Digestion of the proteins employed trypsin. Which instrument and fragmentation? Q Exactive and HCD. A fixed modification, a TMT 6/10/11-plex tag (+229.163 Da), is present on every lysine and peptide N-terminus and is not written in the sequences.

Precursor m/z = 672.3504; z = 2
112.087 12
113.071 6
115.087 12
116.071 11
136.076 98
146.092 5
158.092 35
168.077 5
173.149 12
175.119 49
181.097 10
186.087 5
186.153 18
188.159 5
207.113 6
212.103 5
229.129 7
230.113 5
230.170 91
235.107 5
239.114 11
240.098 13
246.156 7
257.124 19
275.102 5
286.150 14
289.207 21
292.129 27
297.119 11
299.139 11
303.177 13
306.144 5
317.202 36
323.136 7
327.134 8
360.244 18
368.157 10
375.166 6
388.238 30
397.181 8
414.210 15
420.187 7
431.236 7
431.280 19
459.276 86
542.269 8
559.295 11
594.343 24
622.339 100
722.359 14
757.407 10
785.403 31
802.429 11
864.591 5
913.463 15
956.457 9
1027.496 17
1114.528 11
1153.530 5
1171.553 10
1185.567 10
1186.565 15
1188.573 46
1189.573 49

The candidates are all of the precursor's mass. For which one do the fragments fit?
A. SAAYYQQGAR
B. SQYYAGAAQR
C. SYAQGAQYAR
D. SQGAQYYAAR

Answer: A

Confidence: very strong
Peaks accounted for: y1+ (175.119), y2+ (246.156), y3+ (303.177), y4+ (431.236), y5+ (559.295), y6+ (722.359), y8+ (956.457), y9+ (1027.496), b1+ (317.202), b2+ (388.238), b3+ (459.276), b4+ (622.339), b5+ (785.403), b6+ (913.463), y1-NH3+ (158.092), y2-NH3+ (229.129), y3-NH3+ (286.150), y4-NH3+ (414.210), y5-NH3+ (542.269), a1+ (289.207), a2+ (360.244), a3+ (431.280), a4+ (594.343), a5+ (757.407), internal QG (186.087), internal AY-CO (207.113), internal AY (235.107), internal QQ (257.124), internal YQ (292.129), internal YY-CO (299.139), internal AAY (306.144), internal YY (327.134), internal YQQ (420.187), R-NH3 immonium (112.087), Y immonium (136.076), intact tag (230.170)